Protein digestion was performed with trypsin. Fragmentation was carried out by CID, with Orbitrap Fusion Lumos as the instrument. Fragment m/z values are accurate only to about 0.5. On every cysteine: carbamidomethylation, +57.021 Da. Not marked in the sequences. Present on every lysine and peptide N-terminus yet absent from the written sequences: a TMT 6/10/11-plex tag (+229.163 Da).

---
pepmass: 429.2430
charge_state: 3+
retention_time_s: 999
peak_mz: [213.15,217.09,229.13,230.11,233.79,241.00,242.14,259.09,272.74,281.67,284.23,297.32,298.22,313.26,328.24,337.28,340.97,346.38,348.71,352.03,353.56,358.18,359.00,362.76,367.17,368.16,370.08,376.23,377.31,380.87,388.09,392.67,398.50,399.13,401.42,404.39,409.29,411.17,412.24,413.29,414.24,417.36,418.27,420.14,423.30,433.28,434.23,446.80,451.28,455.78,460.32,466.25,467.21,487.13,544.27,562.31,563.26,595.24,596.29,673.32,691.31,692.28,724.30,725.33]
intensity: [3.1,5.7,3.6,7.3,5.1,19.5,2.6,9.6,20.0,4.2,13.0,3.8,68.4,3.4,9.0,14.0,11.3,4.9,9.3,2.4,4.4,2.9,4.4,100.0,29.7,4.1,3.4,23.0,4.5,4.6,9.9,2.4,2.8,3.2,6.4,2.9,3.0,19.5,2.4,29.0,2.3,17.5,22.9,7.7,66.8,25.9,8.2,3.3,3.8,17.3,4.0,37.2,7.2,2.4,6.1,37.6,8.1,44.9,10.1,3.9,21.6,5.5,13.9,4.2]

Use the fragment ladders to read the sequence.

At charge 3+, a precursor m/z of 429.2430 gives a neutral mass of 1284.707 Da.

y ions read from the C-terminal end; the starting point is water plus a proton (19.018):
y1 376.23: +357.21 = K(+229.16)
y2 433.28: +57.05 = G
y3 562.31: +129.03 = E
y4 691.31: +129.00 = E
What remains between the final y ion and the whole peptide (MH+)? 594.40 = a gap, left open

b ladder from the N-terminus, baseline proton = 1.007:
b1 367.17: +366.16 = H with the terminal +229.16
b2 466.25: +99.08 = V
b3 595.24: +128.99 = E
b4 724.30: +129.06 = E
Step from the final b ion to the whole peptide (MH+ - H2O): 543.40 = possibly K(+229.16) + W (order not shown)

The spectrum is assigned to HVEEEGK, calculated mass 1284.708 Da.

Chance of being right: 99%
Annotation: y1 (376.23); y2 (433.28); y3 (562.31); y4 (691.31); y5^2+ (411.17); y6^2+ (460.32); b1 (367.17); b2 (466.25); b3 (595.24); b3^2+ (298.22); b4 (724.30); b4^2+ (362.76); b6^2+ (455.78); y1-18 (358.18); y3-18 (544.27); y4-18^2+ (337.28); b5-18^2+ (418.27); precursor-18^3+ (423.30); b1 13C (368.16); y1 13C (377.31); y2 13C (434.23); b2 13C (467.21); y3 13C (563.26); b3 13C (596.29); y4 13C (692.28); b4 13C (725.33)